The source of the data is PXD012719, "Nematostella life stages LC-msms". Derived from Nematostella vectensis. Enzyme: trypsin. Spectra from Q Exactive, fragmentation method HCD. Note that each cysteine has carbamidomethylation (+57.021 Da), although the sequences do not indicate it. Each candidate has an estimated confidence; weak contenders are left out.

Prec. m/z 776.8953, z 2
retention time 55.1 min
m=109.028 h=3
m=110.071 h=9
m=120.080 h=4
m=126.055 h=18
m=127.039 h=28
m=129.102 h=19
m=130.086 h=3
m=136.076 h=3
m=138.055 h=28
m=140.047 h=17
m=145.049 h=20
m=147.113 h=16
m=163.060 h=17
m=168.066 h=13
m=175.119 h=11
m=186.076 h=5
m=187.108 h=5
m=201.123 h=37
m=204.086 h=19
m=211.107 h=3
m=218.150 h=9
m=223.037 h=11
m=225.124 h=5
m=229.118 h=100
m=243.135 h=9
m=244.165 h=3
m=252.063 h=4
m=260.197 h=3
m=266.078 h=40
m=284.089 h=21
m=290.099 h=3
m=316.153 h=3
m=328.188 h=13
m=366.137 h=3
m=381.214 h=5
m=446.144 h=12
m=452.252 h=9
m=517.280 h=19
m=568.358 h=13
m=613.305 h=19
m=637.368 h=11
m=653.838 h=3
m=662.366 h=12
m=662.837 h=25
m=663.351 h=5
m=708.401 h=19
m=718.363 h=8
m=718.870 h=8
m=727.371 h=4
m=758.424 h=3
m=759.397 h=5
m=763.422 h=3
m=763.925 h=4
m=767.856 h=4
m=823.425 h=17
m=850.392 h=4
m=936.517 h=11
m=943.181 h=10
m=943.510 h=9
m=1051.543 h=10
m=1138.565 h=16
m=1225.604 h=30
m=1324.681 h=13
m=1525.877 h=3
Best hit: VEVSSDLDAGKAYAK (0.99)
Formula: C67H109N17O25 | Calculated monoisotopic mass: 1551.7781 Da | Cleavages seen: 13 of 14 | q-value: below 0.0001 | From protein: Calponin-homology (CH) domain-containing protein (NEMVEDRAFT_v1g239614, A7RNL3) | Protein positions: 800-814 | Protein's organism: Nematostella vectensis | Order taken from the database: G10-K11
Peaks accounted for:
147.113  y_1
218.150  y_2
381.214  y_3
452.252  y_4
637.368  y_6
708.401  y_7
823.425  y_8
936.517  y_9
1051.543  y_10
1138.565  y_11
1225.604  y_12
613.305  y_12 2+
1324.681  y_13
662.837  y_13 2+
727.371  y_14 2+
229.118  b_2
328.188  b_3
129.102  y_1-H2O
130.086  y_1-NH3
653.838  y_13-H2O 2+
718.363  y_14-H2O 2+
211.107  b_2-H2O
201.123  a_2
187.108  internal VS
290.099  internal SSD
316.153  internal EVS
136.076  imm. Y
718.870  y_14-H2O 2+ M+1